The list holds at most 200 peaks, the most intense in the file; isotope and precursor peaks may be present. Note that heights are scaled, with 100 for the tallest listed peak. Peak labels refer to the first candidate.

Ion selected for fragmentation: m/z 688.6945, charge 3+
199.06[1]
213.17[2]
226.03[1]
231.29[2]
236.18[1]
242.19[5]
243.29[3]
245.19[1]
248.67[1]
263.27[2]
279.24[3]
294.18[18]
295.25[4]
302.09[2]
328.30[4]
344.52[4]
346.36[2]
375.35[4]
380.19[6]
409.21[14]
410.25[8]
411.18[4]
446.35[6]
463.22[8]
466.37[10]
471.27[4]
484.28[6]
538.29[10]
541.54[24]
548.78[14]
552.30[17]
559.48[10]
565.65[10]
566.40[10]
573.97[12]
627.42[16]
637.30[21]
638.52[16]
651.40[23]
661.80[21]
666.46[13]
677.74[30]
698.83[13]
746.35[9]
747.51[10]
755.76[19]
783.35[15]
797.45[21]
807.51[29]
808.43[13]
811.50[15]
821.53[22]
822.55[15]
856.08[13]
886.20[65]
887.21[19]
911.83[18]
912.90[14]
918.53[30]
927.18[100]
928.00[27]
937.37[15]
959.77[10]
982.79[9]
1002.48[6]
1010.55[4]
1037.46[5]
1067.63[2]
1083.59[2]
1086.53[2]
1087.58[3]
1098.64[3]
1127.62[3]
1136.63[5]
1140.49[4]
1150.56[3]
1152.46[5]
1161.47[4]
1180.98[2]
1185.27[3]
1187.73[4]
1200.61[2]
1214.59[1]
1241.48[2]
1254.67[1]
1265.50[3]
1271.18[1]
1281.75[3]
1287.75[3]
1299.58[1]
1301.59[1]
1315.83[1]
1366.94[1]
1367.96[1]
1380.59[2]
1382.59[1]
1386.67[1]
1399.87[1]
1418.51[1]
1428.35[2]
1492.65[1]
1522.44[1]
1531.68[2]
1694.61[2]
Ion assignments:
- b16++, 886.20
- y8-NH3, 918.53
- y7, 807.51
- y17+++, 651.40
- y5, 637.30
- y2, 294.18
- y16++, 911.83
- y11++, 627.42
- b7, 811.50
- y3, 409.21
- y7 isotope, 808.43
- b17++, 959.77
- b10++, 565.65
- b4-H2O, 466.37
- y4, 538.29
- y13-H2O++, 746.35
- b4, 484.28
- b2, 242.19
Putative peptide: LKLEAE[+14.0157]LGNM[+15.9949]QGLVEDFK, 50%; else LKLEAELGNM[+15.9949]QGLVE[+14.0157]DFK, 30%

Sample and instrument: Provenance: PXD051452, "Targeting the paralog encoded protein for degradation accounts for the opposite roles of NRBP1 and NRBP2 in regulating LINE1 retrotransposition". In terms of species, the sample is from Homo sapiens. Sample conditions: strain: MCF-7; material: cells; extract: immunoprecipitate, in-gel trypsin digest. Cleavage enzyme: trypsin. Fragment masses are of low resolution, good to about 0.5 m/z.